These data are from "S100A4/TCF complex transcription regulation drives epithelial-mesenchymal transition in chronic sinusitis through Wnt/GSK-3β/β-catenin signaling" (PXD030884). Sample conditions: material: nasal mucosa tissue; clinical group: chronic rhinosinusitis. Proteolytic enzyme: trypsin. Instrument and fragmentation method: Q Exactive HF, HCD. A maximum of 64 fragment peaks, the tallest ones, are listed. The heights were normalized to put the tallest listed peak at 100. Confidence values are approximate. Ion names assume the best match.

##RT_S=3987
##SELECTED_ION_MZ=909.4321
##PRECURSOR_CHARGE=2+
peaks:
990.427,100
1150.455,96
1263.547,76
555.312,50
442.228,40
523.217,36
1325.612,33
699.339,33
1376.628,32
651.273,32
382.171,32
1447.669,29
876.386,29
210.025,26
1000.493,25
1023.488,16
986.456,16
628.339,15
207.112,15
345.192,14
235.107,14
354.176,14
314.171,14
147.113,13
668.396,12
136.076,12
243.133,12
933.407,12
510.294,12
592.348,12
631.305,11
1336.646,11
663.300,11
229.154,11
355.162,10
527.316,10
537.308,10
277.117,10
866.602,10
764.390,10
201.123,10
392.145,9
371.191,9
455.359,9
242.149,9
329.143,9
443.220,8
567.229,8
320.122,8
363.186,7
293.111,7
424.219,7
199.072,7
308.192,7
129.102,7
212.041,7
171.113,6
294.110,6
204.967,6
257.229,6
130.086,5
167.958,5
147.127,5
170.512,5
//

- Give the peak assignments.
  y1 +K = 147.113 | y3 +SE = 363.186 | y4 +C[+57.0215] = 523.217 | y6 +GA = 651.273 | y8 +PQ = 876.386 | y9 +G = 933.407 | y10 +G = 990.427 | y11 +C[+57.0215] = 1150.455 | y12 +L = 1263.547 | y13 +L = 1376.628 | y14 +A = 1447.669 | b3 +GAL = 242.149 | b4 +E = 371.191 | b5 +A = 442.228 | b6 +L = 555.312 | b7 +L = 668.396 | y1-H2O = 129.102 | y1-NH3 = 130.086 | b5-H2O = 424.219 | b6-H2O = 537.308 | a6 = 527.316 | int. LE = 243.133 | int. ALE = 314.171 | int. PQGA = 354.176

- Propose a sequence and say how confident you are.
  GALEALLC[+57.0215]GGPQGAC[+57.0215]SEK (secure)

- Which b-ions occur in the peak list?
  b3, b4, b5, b6 and b7.

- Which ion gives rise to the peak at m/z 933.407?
  The peak at m/z 933.407 is y9: the last 9 residues (GPQGACSEK), charge 1+.

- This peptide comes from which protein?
  Marginal zone B- and B1-cell-specific protein (MZB1, Q8WU39), residues 164 to 181.

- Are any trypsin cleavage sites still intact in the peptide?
  Missed sites: 0.